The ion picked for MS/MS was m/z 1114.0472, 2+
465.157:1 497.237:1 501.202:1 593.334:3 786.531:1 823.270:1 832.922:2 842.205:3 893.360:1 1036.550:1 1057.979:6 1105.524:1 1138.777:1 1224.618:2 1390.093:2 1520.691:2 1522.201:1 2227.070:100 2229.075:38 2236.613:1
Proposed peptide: M(diox)ATEVAADALGEEWKGYVVR
Confidence: 0.35
Other possibilities: -
Peak annotations: 593.33 [y5]; 1036.55 [y8]; 465.16 [b4]; 1105.52 [p-NH3 2+]; 2227.07 [p]

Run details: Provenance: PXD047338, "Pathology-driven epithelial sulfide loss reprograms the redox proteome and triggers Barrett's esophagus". Organism: Homo sapiens. Sample details: material: esophageal biopsy. Proteolytic enzyme: trypsin. Tandem mass spectra were obtained on timsTOF Pro 2.